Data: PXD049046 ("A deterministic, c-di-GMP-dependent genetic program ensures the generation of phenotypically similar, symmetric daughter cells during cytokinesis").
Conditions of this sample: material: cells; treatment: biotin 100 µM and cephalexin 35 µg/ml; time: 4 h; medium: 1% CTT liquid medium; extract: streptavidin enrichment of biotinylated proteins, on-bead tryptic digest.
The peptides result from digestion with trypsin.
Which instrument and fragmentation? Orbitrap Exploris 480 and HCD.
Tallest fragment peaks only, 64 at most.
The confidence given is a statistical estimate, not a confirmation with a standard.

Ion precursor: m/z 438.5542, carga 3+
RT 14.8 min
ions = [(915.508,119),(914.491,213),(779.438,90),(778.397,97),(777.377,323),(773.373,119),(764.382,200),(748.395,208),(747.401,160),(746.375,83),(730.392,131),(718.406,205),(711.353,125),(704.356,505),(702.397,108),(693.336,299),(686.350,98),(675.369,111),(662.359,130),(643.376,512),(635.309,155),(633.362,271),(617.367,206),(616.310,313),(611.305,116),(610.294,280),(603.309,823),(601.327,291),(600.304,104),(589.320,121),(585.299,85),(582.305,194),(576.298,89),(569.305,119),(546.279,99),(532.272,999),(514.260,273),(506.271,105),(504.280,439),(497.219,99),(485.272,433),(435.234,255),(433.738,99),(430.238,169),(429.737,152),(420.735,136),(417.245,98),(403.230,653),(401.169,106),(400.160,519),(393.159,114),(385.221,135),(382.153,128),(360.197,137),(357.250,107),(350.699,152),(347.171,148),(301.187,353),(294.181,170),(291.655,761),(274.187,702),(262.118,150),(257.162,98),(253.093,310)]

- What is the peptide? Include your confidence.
  FDHPITAEEVR - 99%

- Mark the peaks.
  int. DH 253.09
y2-NH3 257.16
y2 274.19
b6-H2O^2+ 347.17
b3-H2O 382.15
y3-H2O 385.22
b3 400.16
y3 403.23
b4 497.22
y4-H2O 514.26
y4 532.27
a5 582.31
y5-H2O 585.30
y5 603.31
b5 610.29
y6-H2O 686.35
b6-H2O 693.34
y6 704.36
b6 711.35
y8 914.49
Probable second peptide in the scan: NFMPSPGK/2 at m/z 439.21, with b2 262.12, y3 301.19, b3 393.16, y5 485.27, y6 616.31